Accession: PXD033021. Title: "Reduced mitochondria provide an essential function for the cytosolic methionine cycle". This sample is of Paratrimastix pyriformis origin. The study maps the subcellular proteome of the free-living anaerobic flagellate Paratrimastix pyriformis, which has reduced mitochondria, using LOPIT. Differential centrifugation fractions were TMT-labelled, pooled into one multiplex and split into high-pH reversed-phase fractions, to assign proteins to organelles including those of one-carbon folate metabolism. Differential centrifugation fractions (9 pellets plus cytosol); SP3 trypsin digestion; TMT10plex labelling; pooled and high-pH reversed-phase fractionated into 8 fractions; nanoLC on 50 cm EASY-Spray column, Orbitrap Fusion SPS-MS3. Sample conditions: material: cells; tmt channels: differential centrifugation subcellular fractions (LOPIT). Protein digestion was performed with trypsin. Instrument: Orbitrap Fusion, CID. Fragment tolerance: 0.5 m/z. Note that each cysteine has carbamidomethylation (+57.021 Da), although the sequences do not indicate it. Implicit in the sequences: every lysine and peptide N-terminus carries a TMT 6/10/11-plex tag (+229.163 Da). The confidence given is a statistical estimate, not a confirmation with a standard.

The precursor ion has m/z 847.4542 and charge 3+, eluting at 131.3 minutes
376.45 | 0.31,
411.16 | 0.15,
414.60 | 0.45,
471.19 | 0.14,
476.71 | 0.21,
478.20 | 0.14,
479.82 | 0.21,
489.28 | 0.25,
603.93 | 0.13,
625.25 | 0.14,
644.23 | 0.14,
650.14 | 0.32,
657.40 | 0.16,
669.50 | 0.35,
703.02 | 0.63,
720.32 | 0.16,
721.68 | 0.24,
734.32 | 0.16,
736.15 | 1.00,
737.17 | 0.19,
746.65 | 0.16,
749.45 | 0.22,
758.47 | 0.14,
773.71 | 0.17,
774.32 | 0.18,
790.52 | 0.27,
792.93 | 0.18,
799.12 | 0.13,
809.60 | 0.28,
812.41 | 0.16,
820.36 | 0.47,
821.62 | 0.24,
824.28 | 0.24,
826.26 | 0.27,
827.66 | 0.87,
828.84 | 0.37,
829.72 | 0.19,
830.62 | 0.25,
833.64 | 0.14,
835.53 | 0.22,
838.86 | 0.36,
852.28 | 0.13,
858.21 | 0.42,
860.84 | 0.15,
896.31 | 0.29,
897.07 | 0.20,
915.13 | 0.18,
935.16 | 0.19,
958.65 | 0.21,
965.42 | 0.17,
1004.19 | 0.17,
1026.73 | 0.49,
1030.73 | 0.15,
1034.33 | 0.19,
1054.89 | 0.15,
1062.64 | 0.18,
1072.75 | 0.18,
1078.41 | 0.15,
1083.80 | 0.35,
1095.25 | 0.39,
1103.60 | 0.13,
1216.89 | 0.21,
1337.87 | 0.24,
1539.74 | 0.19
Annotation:
376.45,y1 +K
489.28,y2 +L
827.66,y5 +PQL
414.60,y5^2
958.65,y6 +M
479.82,y6^2
1072.75,y7 +N
657.40,y10^2 +LGA
860.84,y13^2 +SCC
896.31,y14^2 +A
650.14,b4
749.45,b5 +V
820.36,b6 +A
1026.73,b17^2
809.60,y5-18
828.84,y5 isotope
Candidates, best first:
- GTVYVASCCLGANMPQLLK: high
Elemental formula: C105[13C]8H188N26[15N]2O31S3; Calculated monoisotopic mass: 2539.3367 Da; Precursor mass error: +1.6 ppm; Share of listed intensity explained: 32%; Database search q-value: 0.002; Observed mass: 2539.341 Da; Termini: one end was not made by the enzyme